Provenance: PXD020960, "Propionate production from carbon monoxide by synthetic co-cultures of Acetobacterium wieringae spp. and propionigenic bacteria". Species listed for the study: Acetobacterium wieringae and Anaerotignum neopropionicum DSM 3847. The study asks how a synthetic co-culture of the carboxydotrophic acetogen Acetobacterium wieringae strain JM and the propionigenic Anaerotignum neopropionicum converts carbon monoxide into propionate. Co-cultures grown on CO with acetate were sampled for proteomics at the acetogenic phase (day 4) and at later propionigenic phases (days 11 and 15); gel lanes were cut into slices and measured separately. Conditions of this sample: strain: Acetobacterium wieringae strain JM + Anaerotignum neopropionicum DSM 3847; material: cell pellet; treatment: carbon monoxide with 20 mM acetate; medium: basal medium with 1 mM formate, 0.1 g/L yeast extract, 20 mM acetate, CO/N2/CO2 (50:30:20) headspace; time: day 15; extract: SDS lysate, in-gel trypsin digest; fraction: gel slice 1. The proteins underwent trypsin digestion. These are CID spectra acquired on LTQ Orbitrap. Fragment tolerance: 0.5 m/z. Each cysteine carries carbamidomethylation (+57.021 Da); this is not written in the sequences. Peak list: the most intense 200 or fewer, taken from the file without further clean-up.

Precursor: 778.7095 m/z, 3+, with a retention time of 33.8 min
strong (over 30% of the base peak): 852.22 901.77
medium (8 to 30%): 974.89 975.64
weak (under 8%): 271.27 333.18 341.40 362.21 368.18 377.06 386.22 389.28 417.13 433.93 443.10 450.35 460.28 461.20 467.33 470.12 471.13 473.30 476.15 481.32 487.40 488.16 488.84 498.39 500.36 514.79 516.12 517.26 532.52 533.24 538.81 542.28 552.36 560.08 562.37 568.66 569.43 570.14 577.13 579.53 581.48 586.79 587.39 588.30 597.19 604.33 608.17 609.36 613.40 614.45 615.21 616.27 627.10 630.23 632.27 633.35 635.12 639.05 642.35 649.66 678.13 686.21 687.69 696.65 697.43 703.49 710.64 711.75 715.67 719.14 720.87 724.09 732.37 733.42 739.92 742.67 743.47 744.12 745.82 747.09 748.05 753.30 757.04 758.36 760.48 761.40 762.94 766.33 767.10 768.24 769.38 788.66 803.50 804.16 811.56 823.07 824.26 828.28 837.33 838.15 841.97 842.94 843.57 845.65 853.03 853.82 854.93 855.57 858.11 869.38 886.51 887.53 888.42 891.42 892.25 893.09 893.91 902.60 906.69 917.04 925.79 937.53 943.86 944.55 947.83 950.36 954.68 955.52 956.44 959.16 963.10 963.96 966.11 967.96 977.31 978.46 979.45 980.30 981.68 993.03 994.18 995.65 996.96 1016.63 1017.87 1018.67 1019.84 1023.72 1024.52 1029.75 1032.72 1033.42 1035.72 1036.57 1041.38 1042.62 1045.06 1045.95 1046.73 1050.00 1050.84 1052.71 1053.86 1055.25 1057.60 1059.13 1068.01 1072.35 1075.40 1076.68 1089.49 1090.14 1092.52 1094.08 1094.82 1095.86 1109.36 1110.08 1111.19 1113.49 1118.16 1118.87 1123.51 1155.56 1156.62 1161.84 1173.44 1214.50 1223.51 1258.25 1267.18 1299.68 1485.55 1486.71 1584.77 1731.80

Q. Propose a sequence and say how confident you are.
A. VGNDFVPLTDDERETLEADAK
Confidence in the match: very high

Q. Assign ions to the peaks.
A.
581.48	y10^2
615.21	b6-NH3
616.27	b6-NH3 13C
632.27	b6
633.35	b6 13C
747.09	y13^2
842.94	y15-H2O^2
852.22	y15^2
901.77	y16^2 or b16^2
974.89	y17^2
1059.13	b19^2
1118.16	y20^2

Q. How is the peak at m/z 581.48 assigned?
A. That's y10^2 at m/z 581.48, in other words the last 10 residues (ERETLEADAK), charge 2+.

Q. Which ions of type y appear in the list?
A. y10, y13, y15, y17 and y20.

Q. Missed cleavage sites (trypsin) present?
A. Yes, 1: after R13.